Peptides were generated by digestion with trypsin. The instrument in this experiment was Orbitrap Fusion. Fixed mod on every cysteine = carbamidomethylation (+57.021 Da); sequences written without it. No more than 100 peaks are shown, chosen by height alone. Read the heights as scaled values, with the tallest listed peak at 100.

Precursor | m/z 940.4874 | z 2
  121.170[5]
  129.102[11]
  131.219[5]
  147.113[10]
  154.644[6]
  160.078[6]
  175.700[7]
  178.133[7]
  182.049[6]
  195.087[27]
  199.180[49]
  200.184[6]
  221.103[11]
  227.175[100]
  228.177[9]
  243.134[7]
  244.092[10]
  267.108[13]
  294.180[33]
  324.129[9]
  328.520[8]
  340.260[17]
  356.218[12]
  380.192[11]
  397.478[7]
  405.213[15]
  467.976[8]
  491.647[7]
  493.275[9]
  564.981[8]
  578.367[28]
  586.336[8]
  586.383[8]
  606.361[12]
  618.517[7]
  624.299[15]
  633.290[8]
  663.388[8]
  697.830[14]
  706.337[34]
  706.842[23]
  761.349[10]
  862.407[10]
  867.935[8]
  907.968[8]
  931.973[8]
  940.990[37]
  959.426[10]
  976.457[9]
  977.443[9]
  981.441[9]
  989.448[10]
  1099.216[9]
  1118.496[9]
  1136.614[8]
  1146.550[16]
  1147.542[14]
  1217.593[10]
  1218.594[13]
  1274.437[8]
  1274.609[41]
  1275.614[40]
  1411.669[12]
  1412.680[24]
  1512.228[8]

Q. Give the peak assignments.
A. 129.102 y1-H2O, 147.113 y1, 195.087 internal-HG, 199.180 a2, 200.184 a2 13C, 227.175 b2, 228.177 b2 13C, 243.134 internal-LE, 244.092 internal-NE, 267.108 internal-EH, 294.180 y2, 324.129 internal-EHG, 340.260 b3, 356.218 internal-LLE, 380.192 internal-LEH, 405.213 y3-H2O, 493.275 internal-LLEH, 578.367 a5, 606.361 b5, 624.299 y5, 663.388 b6, 697.830 y13-NH3(2+), 706.337 y13(2+), 706.842 y13(2+) 13C, 761.349 y6, 862.407 y7, 931.973 prec-NH3(2+), 959.426 y8-NH3, 976.457 y8, 1146.550 y10, 1217.593 y11, 1218.594 y11 13C, 1274.609 y12, 1275.614 y12 13C, 1411.669 y13

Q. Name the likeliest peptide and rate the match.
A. ILLEHGAGINTHSNEFK, near certain

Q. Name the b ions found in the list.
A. b2, b3, b5 and b6.

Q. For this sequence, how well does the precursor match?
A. The m/z calculates to 940.4867, so the error is +0.8 ppm.

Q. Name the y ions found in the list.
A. y1, y2, y5, y6, y7, y8, y10, y11, y12 and y13.

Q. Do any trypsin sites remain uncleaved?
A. Missed sites: 0.